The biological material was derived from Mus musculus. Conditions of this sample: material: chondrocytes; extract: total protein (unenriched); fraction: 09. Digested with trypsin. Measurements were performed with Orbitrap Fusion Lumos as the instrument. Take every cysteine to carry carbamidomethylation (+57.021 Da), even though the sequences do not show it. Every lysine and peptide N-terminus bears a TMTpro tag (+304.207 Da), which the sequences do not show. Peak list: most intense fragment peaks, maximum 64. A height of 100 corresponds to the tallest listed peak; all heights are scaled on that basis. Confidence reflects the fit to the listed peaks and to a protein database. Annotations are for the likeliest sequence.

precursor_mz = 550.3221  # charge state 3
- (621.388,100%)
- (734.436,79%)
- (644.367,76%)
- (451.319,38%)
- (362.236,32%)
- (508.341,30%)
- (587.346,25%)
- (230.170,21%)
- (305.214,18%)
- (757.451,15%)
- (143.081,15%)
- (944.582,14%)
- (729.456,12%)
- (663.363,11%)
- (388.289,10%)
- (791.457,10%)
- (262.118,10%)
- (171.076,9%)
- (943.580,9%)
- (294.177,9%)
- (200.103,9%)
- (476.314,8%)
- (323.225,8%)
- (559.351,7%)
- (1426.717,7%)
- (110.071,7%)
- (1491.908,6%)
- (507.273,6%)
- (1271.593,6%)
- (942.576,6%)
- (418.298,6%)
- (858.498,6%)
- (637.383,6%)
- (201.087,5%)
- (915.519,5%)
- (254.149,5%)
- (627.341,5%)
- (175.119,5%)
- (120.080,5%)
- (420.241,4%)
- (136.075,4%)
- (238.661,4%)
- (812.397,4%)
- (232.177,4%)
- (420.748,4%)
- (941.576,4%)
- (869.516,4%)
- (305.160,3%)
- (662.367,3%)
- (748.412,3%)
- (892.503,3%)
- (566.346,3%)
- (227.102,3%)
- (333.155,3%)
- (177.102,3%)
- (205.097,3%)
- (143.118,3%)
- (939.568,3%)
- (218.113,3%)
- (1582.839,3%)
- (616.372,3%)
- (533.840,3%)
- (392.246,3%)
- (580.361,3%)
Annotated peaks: {"143.08": "internal GP[+15.9949]-CO", "171.08": "internal GP[+15.9949]", "227.10": "internal P[+15.9949]P[+15.9949]", "305.21": "intact tag", "362.24": "b1", "451.32": "y1", "508.34": "y2", "559.35": "a3", "587.35": "b3", "616.37": "a4", "621.39": "y3", "627.34": "b4-NH3", "644.37": "b4", "729.46": "a5", "734.44": "y4", "757.45": "b5", "791.46": "y5", "858.50": "b6", "892.50": "y6", "915.52": "b7"}
Leading candidate: GPQGLTGP[+15.9949]P[+15.9949]GK
ID confidence: 90%
Next best: none found
Mods: oxidation on P8 and oxidation on P9; Chemical formula: C60[13C]14H123N15[15N]4O22; Protein's organism: Mus musculus